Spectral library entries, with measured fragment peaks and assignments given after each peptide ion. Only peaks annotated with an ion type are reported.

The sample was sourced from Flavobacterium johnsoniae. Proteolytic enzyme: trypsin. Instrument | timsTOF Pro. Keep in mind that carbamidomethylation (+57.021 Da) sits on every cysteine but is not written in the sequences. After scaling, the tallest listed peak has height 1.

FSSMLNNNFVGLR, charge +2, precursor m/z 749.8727
1) 288.198,0.29 <y2>
2) 322.144,0.30 <b3>
3) 332.162,0.27 <int SML>
4) 345.221,1.00 <y3>
5) 444.291,0.72 <y4>
6) 538.268,0.22 <a5>
7) 566.265,0.22 <b5>
8) 623.820,0.56 <y11-H2O 2+>
9) 705.404,0.19 <y6>
10) 740.877,0.32 <parent-H2O 2+>
11) 741.373,0.33 <parent-NH3 2+>
12) 776.337,0.22 <b7-H2O>
13) 819.461,0.49 <y7>
14) 891.366,0.19 <b8-NH3>
15) 933.491,0.29 <y8>
16) 1177.615,0.13 <y10>
17) 1264.643,0.11 <y11>
Confidence: 99%

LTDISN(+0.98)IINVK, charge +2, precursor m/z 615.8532
1) 312.158,0.29 <b3-H2O>
2) 330.165,0.04 <b3>
3) 343.199,0.05 <y3-NH3>
4) 360.226,0.05 <y3>
5) 429.238,0.06 <int ISN(+0.98)I>
6) 473.310,0.14 <y4>
7) 586.385,0.04 <y5>
8) 645.309,0.15 <b6>
9) 701.431,0.04 <y6>
10) 740.373,0.04 <b7-H2O>
11) 788.450,1.00 <y7>
12) 883.521,0.07 <y8-H2O>
13) 901.545,0.04 <y8>
14) 1016.558,0.37 <y9>
15) 1117.612,0.29 <y10>
Confidence: 99%